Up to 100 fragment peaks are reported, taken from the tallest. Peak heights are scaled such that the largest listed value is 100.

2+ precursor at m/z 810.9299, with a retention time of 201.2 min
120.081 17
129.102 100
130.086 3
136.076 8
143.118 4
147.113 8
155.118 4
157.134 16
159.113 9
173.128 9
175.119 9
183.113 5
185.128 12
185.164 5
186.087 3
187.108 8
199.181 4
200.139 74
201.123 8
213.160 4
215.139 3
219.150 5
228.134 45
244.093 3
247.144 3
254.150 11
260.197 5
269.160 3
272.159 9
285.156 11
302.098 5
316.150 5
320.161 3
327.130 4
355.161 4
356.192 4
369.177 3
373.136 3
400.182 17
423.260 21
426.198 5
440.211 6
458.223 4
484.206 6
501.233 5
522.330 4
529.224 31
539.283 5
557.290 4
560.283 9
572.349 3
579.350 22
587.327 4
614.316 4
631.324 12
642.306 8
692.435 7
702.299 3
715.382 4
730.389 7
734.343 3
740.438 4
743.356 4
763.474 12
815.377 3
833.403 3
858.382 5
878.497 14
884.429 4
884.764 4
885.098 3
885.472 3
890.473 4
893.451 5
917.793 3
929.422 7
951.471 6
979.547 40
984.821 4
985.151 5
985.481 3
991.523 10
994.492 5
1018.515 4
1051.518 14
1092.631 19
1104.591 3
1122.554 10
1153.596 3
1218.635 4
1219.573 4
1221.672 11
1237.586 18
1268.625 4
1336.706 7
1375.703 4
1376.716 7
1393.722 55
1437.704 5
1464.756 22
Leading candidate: [+57.0215]-VAGDEITDAIGVYLK
Posterior probability: 80%
Other candidates: other, 20%
Precursor neutral mass: 1619.845 Da
Assigned peaks: 129.102 a1; 130.086 y1-NH3; 136.076 Imm-Y; 147.113 y1; 157.134 internal AI-CO; 185.128 internal AI; 200.139 a2; 215.139 internal IT; 228.134 b2; 244.093 internal AGD; 260.197 y2; 285.156 b3; 302.098 internal GDE; 320.161 internal GVY; 373.136 internal AGDE; 400.182 b4; 423.260 y3; 501.233 a5; 522.330 y4; 529.224 b5; 579.350 y5; 614.316 a6; 642.306 b6; 692.435 y6; 743.356 b7; 763.474 y7; 858.382 b8; 878.497 y8; 929.422 b9; 979.547 y9; 1092.631 y10; 1221.672 y11; 1336.706 y12; 1375.703 y13-H2O; 1393.722 y13; 1464.756 y14

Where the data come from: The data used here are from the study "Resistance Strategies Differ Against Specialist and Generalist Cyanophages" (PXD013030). The sample: organism: Synechococcus; treatment: cyanophage infection. Proteolytic enzyme: trypsin. These are HCD spectra acquired on Q Exactive.